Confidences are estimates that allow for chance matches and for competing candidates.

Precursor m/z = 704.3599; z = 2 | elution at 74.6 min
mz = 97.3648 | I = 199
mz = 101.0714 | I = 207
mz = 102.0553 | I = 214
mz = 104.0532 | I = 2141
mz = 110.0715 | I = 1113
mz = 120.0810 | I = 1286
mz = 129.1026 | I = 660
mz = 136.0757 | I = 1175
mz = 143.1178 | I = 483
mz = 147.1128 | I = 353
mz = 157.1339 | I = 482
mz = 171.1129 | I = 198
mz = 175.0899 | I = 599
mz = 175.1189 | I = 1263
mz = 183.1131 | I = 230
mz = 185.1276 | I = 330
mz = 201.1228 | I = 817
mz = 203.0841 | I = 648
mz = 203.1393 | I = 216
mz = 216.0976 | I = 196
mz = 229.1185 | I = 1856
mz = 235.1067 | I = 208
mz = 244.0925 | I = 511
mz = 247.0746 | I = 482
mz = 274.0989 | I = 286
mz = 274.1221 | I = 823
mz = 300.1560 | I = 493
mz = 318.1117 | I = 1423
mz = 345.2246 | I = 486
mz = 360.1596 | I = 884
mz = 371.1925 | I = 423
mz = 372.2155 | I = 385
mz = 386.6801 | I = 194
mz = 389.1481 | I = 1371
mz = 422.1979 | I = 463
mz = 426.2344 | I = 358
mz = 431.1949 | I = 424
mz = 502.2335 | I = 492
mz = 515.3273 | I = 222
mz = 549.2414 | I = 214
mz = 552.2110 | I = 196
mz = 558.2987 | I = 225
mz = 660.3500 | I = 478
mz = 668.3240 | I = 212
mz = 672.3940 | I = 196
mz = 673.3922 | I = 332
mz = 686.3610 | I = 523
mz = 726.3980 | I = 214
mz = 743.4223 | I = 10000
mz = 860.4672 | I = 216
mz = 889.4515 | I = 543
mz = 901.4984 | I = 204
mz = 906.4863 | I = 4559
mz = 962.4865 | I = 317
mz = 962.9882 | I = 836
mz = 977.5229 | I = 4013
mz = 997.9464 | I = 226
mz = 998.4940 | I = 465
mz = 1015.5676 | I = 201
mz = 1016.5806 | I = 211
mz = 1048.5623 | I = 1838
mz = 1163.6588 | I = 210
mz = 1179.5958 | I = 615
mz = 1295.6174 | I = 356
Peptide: LDMAAYPMAVGLR
Reliability: very strong, 99%
Other candidates: nothing close
Formula: C62H102N16O17S2
Calculated mass: 1406.7050 Da
Mass error: +0.2 ppm
Backbone bonds with an ion: 8 of 12
Protein: Amino acid ABC transporter substrate-binding protein, PAAT family (Pden_4667, A1BB34)
Protein positions: 215-227
Taxon: Paracoccus denitrificans
Neutral mass: 1406.705 Da
Matched peaks:
y7: 743.4223
y8: 906.4863
y9: 977.5229
M immonium: 104.0532
b2: 229.1185
y10: 1048.5623
int(DMA): 318.1117
int(DMAA): 389.1481
y1: 175.1189
Y immonium: 136.0757
b3: 360.1596
int(MAA): 274.1221
a2: 201.1228
int(MA): 203.0841
y11: 1179.5958
int(MA-28): 175.0899
y8-17: 889.4515
b5: 502.2335
y3: 345.2246
int(AV-28): 143.1178
int(DM): 247.0746
b4: 431.1949
y7^2: 372.2155
y5: 515.3273
y7-17: 726.3980
int(AY): 235.1067
int(AV): 171.1129

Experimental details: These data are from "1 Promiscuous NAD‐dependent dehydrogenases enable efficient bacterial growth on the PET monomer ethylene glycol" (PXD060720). Derived from Paracoccus denitrificans SD1. The sample: material: cells. Protease: trypsin. Tandem mass spectra were obtained on Orbitrap Exploris 480 by means of HCD fragmentation.